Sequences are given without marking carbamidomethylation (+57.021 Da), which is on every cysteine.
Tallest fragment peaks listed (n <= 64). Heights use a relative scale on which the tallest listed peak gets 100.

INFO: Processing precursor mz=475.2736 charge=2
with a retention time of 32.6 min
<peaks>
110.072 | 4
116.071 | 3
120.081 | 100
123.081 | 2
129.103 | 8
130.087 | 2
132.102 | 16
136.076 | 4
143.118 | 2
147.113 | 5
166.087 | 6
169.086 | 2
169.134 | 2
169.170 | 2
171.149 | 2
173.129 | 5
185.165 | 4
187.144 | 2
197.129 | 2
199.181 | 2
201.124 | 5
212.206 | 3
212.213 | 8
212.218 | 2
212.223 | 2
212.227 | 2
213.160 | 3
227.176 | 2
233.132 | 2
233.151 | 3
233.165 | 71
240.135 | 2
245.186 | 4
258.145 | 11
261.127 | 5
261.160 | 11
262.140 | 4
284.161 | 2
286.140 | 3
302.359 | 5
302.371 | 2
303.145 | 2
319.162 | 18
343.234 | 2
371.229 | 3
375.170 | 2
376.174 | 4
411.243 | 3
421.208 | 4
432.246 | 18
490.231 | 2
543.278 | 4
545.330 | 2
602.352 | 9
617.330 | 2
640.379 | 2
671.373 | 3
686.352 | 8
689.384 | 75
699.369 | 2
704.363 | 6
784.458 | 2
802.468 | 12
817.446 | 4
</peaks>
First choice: FLSGILGDK [99%]
PTMs: none
Matched intensity: 73%
Observed mass: 948.533 Da
Order not fixed by the main ion series: none
Ions assigned:
<peaks>
110.072 | 4 (n/a)
116.071 | 3 (n/a)
120.081 | 100 (immonium F)
123.081 | 2 (n/a)
129.103 | 8 (y1-H2O)
130.087 | 2 (y1-NH3)
132.102 | 16 (n/a)
136.076 | 4 (n/a)
143.118 | 2 (n/a)
147.113 | 5 (y1)
166.087 | 6 (n/a)
169.086 | 2 (n/a)
169.134 | 2 (n/a)
169.170 | 2 (n/a)
171.149 | 2 (n/a)
173.129 | 5 (int LS-CO)
185.165 | 4 (n/a)
187.144 | 2 (n/a)
197.129 | 2 (n/a)
199.181 | 2 (int IL-CO)
201.124 | 5 (int LS)
212.206 | 3 (n/a)
212.213 | 8 (n/a)
212.218 | 2 (n/a)
212.223 | 2 (n/a)
212.227 | 2 (n/a)
213.160 | 3 (n/a)
227.176 | 2 (int IL)
233.132 | 2 (n/a)
233.151 | 3 (n/a)
233.165 | 71 (a2)
240.135 | 2 (int LSG-H2O)
245.186 | 4 (n/a)
258.145 | 11 (int LSG)
261.127 | 5 (n/a)
261.160 | 11 (b2)
262.140 | 4 (y2)
284.161 | 2 (n/a)
286.140 | 3 (int LGD)
302.359 | 5 (n/a)
302.371 | 2 (n/a)
303.145 | 2 (n/a)
319.162 | 18 (y3)
343.234 | 2 (n/a)
371.229 | 3 (int LSGI)
375.170 | 2 (n/a)
376.174 | 4 (n/a)
411.243 | 3 (n/a)
421.208 | 4 (n/a)
432.246 | 18 (y4)
490.231 | 2 (n/a)
543.278 | 4 (n/a)
545.330 | 2 (y5)
602.352 | 9 (y6)
617.330 | 2 (n/a)
640.379 | 2 (n/a)
671.373 | 3 (y7-H2O)
686.352 | 8 (n/a)
689.384 | 75 (y7)
699.369 | 2 (n/a)
704.363 | 6 (n/a)
784.458 | 2 (y8-H2O)
802.468 | 12 (y8)
817.446 | 4 (n/a)
</peaks>

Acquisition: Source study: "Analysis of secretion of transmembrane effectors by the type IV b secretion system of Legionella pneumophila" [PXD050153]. Material from Legionella pneumophila was analysed. Protein cleavage by trypsin. Instrument: Q Exactive (fragmentation by HCD).